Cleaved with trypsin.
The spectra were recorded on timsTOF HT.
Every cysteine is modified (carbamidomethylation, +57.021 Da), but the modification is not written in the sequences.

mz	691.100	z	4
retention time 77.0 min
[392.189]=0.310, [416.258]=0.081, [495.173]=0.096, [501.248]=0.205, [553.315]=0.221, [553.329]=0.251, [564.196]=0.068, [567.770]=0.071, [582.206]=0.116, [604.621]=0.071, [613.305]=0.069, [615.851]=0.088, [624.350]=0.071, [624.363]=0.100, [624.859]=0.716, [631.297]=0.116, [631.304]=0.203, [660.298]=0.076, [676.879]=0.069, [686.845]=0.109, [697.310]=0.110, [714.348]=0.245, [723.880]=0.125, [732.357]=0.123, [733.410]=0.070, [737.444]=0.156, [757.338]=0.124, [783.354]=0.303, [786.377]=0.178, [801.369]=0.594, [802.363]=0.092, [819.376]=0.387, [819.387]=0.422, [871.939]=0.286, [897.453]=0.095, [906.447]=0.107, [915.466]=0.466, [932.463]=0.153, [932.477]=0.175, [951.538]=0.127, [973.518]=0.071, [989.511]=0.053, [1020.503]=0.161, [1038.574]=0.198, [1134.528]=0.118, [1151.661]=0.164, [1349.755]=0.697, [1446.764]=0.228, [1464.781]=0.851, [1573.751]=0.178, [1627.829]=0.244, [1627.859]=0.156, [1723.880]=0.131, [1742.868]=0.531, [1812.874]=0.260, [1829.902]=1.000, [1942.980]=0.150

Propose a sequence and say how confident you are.
1) KQSSAETSISDYDTPLSDVLAHQLR	99%

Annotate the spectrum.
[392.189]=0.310 unknown, [416.258]=0.081 y3, [495.173]=0.096 int(DYDT), [501.248]=0.205 b10-H2O²⁺, [553.315]=0.221 y4, [553.329]=0.251 unknown, [564.196]=0.068 unknown, [567.770]=0.071 b11²⁺, [582.206]=0.116 unknown, [604.621]=0.071 unknown, [613.305]=0.069 b6-H2O, [615.851]=0.088 y11-H2O²⁺, [624.350]=0.071 unknown, [624.363]=0.100 y5, [624.859]=0.716 y11²⁺, [631.297]=0.116 unknown, [631.304]=0.203 b6, [660.298]=0.076 unknown, [676.879]=0.069 unknown, [686.845]=0.109 prec-NH3⁴⁺, [697.310]=0.110 unknown, [714.348]=0.245 b7-H2O, [723.880]=0.125 y13-H2O²⁺, [732.357]=0.123 b7, [733.410]=0.070 unknown, [737.444]=0.156 y6, [757.338]=0.124 b14²⁺, [783.354]=0.303 unknown, [786.377]=0.178 unknown, [801.369]=0.594 b8-H2O, [802.363]=0.092 b8-NH3, [819.376]=0.387 unknown, [819.387]=0.422 b8, [871.939]=0.286 y15²⁺, [897.453]=0.095 unknown, [906.447]=0.107 y16-H2O²⁺, [915.466]=0.466 y16²⁺, [932.463]=0.153 b9, [932.477]=0.175 unknown, [951.538]=0.127 y8, [973.518]=0.071 unknown, [989.511]=0.053 unknown, [1020.503]=0.161 unknown, [1038.574]=0.198 y9, [1134.528]=0.118 b11, [1151.661]=0.164 y10, [1349.755]=0.697 y12, [1446.764]=0.228 y13-H2O, [1464.781]=0.851 y13, [1573.751]=0.178 unknown, [1627.829]=0.244 y14, [1627.859]=0.156 unknown, [1723.880]=0.131 unknown, [1742.868]=0.531 y15, [1812.874]=0.260 y16-NH3, [1829.902]=1.000 y16, [1942.980]=0.150 y17